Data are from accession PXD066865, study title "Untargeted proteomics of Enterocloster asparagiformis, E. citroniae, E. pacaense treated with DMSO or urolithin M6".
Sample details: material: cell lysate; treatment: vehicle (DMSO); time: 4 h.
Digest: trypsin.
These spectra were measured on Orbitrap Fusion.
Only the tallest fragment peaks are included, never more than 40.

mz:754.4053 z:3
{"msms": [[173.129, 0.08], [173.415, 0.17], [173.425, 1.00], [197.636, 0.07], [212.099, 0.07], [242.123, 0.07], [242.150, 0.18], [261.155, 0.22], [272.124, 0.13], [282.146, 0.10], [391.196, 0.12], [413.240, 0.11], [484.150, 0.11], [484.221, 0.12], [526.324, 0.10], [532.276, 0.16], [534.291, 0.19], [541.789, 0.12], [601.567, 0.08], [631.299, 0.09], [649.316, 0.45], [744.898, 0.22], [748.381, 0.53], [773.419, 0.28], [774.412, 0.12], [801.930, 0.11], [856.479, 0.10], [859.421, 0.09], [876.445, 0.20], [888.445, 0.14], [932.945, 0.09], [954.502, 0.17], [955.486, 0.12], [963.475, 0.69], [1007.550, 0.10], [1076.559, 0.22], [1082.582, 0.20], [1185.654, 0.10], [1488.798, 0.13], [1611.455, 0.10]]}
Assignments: 261.155 is y(3) +GGK, 534.291 is y(6) +SSV, 649.316 is y(7) +D, 748.381 is y(8) +V, 876.445 is y(9) +Q, 963.475 is y(10) +S, 1076.559 is y(11) +L, 1488.798 is y(15), 744.898 is y(15)^2, 272.124 is b(3) +GVD, 532.276 is b(5) +FI, 773.419 is b(7) +QI, 1185.654 is b(11), 631.299 is y(7)-H2O, 859.421 is y(9)-NH3, 954.502 is b(9)-NH3, 242.150 is int. IQ, 413.240 is int. IPTT, 526.324 is int. PTTLL
Putative peptide: GVDFIQIPTTLLSQVDSSVGGK (90%)
PTMs: none
Chemical formula: C100H165N25O34
Calculated mass: 2260.1951 Da
Precursor error: -0.4 ppm
Matched intensity: 57%
Bonds covered: 10 of 21
Organism: [Clostridium] asparagiforme
Order not shown by the fragments: G1-D3, F4-I5, Q6-I7, P8-L11, S17-V19, G20-K22